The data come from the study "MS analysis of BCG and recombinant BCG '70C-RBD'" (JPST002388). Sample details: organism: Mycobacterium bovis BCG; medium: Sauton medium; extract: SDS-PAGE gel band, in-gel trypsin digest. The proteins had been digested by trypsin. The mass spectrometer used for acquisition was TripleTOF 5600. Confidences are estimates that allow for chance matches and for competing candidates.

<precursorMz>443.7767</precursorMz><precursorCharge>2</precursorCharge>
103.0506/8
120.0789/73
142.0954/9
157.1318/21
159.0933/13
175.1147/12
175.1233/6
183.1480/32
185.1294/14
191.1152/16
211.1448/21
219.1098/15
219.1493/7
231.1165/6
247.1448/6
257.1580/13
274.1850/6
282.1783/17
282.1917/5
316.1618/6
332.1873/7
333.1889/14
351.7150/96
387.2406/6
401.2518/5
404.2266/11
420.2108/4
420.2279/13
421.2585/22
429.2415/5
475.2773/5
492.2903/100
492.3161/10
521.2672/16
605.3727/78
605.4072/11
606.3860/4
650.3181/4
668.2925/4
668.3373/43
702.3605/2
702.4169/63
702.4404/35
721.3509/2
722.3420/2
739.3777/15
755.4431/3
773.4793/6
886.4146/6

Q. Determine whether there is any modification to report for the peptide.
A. None to report.

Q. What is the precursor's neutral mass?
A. Subtract 1.00728 from the m/z and multiply the result by 2: 885.539 Da.

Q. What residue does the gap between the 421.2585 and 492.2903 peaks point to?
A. Peak-to-peak difference 71.0318; matches alanine (A), residue mass 71.0371.

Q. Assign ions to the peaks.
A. y1 +R 175.1147, y2 +V 274.1850, y3 +F 421.2585, y4 +A 492.2903, y5 +L 605.3727, y6 +P 702.4404, y6++ 351.7150, y7 +A 773.4793, y7++ 387.2406, b2 +LA 185.1294, b3 +P 282.1783, y2-NH3 257.1580, y3-NH3 404.2266, y4-NH3 475.2773, a2 157.1318, internal PL-CO 183.1480, internal AF-CO 191.1152, internal PL 211.1448, internal AF 219.1098, internal FV-CO 219.1493, internal FV 247.1448, internal PLAF 429.2415, F immonium 120.0789, y5 M+1 606.3860

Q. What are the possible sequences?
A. LAPLAFVR (confidence 0.99)

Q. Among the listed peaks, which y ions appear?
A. y1, y2, y3, y4, y5, y6 and y7.

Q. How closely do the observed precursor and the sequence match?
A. The calculated m/z comes out at 443.7791, for an error of -5.4 ppm.